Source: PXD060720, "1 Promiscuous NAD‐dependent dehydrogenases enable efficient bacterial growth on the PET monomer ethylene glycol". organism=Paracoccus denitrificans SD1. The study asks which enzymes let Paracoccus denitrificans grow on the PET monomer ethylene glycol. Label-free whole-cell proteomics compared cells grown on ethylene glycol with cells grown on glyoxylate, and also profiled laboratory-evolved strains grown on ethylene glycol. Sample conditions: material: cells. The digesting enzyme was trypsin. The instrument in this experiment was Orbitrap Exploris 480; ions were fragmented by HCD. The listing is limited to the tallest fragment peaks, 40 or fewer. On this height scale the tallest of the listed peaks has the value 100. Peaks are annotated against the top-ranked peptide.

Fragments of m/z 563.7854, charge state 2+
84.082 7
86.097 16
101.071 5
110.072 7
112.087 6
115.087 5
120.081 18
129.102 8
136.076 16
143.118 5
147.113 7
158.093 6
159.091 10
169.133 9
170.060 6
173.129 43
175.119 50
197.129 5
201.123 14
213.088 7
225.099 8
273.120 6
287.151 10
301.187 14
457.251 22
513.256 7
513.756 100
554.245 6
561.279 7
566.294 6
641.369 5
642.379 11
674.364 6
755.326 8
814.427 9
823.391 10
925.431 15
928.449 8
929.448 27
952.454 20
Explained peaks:
* 86.097 = imm(L/I)
* 101.071 = imm(Q)
* 112.087 = imm(R-NH3)
* 120.081 = imm(F)
* 136.076 = imm(Y)
* 158.093 = y(1)-NH3
* 175.119 = y(1)
* 273.120 = y(2)-NH3
* 287.151 = b(2)-NH3
* 561.279 = b(4)
* 566.294 = y(4)
* 674.364 = b(5)
* 823.391 = y(6)
* 952.454 = b(7)
Candidates, best first:
* FRQELYDR (prob. 99%)
PTMs: none; Mass error: -0.4 ppm; Intensity explained: 33%; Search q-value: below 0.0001; Organism: Paracoccus denitrificans; Order not shown by the fragments: F1-R2, Q3-E4, Y6-D7